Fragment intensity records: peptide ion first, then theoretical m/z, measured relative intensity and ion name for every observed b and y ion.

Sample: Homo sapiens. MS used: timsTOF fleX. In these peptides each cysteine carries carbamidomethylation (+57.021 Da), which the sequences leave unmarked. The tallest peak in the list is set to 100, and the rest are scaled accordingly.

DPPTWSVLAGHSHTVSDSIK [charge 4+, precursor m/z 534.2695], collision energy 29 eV
749.404 17 y(7)
783.367 76 b(7)
862.442 41 y(16) 2+
886.463 43 y(8)
973.495 44 y(9)
994.479 100 b(19) 2+
1238.612 37 y(12)

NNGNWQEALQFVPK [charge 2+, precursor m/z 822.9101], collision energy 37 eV
802.482 48 y(7)
914.375 100 b(8)
931.525 76 y(8)
1027.459 100 b(9)
1059.583 100 y(9)
1359.706 45 y(11)

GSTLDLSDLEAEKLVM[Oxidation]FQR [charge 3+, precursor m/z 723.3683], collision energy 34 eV
680.336 24 b(13) 2+
696.350 62 y(5)
791.401 38 y(13) 2+
847.943 58 y(14) 2+
902.447 10 b(9)
905.456 100 y(15) 2+
961.998 90 y(16) 2+
1012.522 54 y(17) 2+
1066.571 31 y(8)

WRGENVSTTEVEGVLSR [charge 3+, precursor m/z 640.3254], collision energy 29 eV
760.384 83 y(14) 2+
829.395 21 b(7)
888.479 50 y(8)
930.443 100 b(8)
989.526 71 y(9)
1031.490 48 b(9)
1090.574 100 y(10)
1160.533 52 b(10)
1259.601 46 b(11)